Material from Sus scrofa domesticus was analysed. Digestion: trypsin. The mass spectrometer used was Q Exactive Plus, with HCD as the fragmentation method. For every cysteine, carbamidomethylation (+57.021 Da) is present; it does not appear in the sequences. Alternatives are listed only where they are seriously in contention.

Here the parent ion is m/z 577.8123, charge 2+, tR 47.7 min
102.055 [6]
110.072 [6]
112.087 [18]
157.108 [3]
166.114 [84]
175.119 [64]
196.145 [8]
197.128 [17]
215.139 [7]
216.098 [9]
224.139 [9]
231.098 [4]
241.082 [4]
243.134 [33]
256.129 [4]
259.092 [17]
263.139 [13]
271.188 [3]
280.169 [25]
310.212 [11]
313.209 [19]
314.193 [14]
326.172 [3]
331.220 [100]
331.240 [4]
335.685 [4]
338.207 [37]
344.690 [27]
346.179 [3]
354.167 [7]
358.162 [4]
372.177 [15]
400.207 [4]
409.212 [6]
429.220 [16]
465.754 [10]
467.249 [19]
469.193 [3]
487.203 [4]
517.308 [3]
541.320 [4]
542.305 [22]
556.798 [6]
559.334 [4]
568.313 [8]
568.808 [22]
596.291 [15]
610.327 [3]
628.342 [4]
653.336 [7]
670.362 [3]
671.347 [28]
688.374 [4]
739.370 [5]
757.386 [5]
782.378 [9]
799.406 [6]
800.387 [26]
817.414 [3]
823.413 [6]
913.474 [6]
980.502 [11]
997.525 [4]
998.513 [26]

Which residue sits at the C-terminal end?
Residue: arginine (R).

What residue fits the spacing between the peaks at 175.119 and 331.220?
Gap 156.101: arginine (R), residue mass 156.101.

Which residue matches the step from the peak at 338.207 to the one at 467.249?
gap=129.042; residue=glutamate (E); residue mass=129.043

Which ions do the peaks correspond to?
175.12 is y(1) +R; 331.22 is y(2) +R; 559.33 is y(4) +LD; 280.17 is y(4)++; 688.37 is y(5) +E; 344.69 is y(5)++; 817.41 is y(6) +E; 409.21 is y(6)++; 465.75 is y(7)++ +L; 338.21 is b(3) +[Gln->pyro-Glu]-QLL; 467.25 is b(4) +E; 596.29 is b(5) +E; 980.50 is b(8) +LDR; 157.11 is y(1)-H2O; 313.21 is y(2)-H2O; 314.19 is y(2)-NH3; 429.22 is y(3)-NH3; 541.32 is y(4)-H2O; 542.31 is y(4)-NH3; 670.36 is y(5)-H2O; 671.35 is y(5)-NH3; 335.69 is y(5)-H2O++; 799.41 is y(6)-H2O; 800.39 is y(6)-NH3; 400.21 is y(6)-H2O++; 913.47 is y(7)-NH3; 197.13 is a(2); 310.21 is a(3); 568.81 is precursor-H2O++; 215.14 is internal-LE-CO; 231.10 is internal-EE-CO; 241.08 is internal-EE-H2O; 243.13 is internal-LE; 259.09 is internal-EE; 354.17 is internal-LEE-H2O; 358.16 is internal-ELD; 372.18 is internal-LEE; 487.20 is internal-EELD; 102.06 is Imm-E; 112.09 is Imm-R-NH3

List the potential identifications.
[Gln->pyro-Glu]-QLLEELDRR - 99%

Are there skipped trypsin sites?
1, on the C-terminal side of R8.